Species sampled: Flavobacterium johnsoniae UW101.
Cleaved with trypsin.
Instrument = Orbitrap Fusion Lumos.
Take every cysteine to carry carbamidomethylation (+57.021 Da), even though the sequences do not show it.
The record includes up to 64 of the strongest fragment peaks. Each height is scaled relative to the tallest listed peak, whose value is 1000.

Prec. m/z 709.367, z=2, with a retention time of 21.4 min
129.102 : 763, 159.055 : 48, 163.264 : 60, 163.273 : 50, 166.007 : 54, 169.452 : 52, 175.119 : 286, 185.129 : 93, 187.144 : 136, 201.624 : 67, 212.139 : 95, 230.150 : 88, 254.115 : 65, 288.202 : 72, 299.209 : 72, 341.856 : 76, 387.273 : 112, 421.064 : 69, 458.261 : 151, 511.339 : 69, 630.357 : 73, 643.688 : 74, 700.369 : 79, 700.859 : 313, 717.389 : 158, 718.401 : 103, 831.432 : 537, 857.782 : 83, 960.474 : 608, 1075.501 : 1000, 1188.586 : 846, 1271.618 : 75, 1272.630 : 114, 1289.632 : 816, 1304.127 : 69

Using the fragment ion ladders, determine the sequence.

A neutral mass of 1416.719 Da follows from the precursor at m/z 709.367 with charge 2+.

Reading from the C-terminal end, the y series starts at water plus a proton (19.018):
y1 175.119: +156.101 = R
y2 288.202: +113.083 = L/I
y3 387.273: +99.071 = V
y5 630.357: +243.084 = a gap, perhaps D + Q, or E + N, or G + W
y6 717.389: +87.032 = S
y7 831.432: +114.043 = N
y8 960.474: +129.042 = E
y9 1075.501: +115.027 = D
y10 1188.586: +113.085 = L/I
y11 1289.632: +101.046 = T
Beyond the last y ion, up to the whole peptide (MH+): 128.09 = K

The b-ion series, read from the N-terminus, with a start of 1.007 (one proton):
b2 230.150: +229.143 = a gap, perhaps K + T
b4 458.261: +228.111 = a gap, perhaps D + L/I, or E + V, or M + P

From these steps alone: KTLDENS[243.084]VLR. Any L could be I.

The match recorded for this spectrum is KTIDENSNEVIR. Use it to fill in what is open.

243.084 = NE (calculated 243.086)
Calculated mass 1416.721 Da; observed 1416.719 Da.

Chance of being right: 99%
Peak annotations: y1 175.119; b2-H2O 212.139; b2 230.150; y2 288.202; y3 387.273; b4 458.261; y5 630.357; precursor-H2O(2+) 700.369; precursor-NH3(2+) 700.859; y6 717.389; y7 831.432; y8 960.474; y9 1075.501; y10 1188.586; y11-H2O 1271.618; y11-H2O M+1 1272.630; y11 1289.632